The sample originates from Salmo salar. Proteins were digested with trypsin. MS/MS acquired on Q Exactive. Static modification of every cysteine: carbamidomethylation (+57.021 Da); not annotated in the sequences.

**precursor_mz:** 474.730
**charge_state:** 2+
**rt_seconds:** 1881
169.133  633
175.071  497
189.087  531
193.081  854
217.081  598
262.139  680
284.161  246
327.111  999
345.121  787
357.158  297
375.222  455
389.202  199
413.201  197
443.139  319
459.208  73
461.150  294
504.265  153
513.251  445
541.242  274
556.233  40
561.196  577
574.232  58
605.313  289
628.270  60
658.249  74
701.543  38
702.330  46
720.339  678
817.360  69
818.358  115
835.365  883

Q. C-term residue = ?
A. Lysine (K)

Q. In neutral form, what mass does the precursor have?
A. 947.445 Da, the result of (m/z minus 1.00728) times 2.

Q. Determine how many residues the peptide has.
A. A total of 8 residues.

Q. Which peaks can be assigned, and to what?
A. 262.139 [y2], 375.222 [y3], 459.208 [DTEI internal], 461.150 [DDTE internal], 504.265 [y4], 574.232 [b5], 605.313 [y5], 702.330 [y6-H2O], 720.339 [y6], 817.360 [y7-H2O], 835.365 [y7]

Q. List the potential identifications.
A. LDDTEIDK, confident, 99%

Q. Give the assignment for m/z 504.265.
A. m/z 504.265 is assigned as y4, that is, the last 4 residues (EIDK), charge 1+.

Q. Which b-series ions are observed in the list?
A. b5.

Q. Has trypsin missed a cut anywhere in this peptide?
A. Zero missed sites.

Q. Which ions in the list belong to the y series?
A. y2, y3, y4, y5, y6 and y7.